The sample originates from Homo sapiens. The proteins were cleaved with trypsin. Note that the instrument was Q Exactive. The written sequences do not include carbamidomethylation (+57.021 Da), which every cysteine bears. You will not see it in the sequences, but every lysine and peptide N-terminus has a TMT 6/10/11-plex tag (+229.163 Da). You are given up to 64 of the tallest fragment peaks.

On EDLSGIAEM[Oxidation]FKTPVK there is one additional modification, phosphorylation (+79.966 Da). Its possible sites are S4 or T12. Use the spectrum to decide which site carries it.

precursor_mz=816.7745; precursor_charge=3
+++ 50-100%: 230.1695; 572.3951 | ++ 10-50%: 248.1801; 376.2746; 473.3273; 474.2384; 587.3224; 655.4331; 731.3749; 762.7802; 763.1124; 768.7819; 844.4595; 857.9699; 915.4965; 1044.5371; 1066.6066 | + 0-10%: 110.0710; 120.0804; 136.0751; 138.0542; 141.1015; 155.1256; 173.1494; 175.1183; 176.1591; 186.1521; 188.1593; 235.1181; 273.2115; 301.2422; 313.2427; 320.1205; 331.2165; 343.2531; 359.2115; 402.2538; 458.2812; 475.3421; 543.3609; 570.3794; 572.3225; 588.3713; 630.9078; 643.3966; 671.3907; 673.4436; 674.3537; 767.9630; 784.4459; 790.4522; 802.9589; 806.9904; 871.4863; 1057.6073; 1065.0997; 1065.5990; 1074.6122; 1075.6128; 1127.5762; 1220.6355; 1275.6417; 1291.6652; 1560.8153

Site assignment: T12 (EDLSGIAEM[Oxidation]FKT[Phospho]PVK). b5 at 731.3749, b6 at 844.4595 and b7 at 915.4965 can be matched with the modification on T12, but not with it on S4.

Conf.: 0.99
What each peak is:
mz,ion
376.2746,y1
475.3421,y2
572.3951,y3
359.2115,b1
474.2384,b2
587.3224,b3
674.3537,b4
731.3749,b5
844.4595,b6
915.4965,b7
1044.5371,b8
655.4331,y4-H3PO4
1127.5762,b9-CH4SO
331.2165,a1
120.0804,imm(F)
230.1695,cleaved tag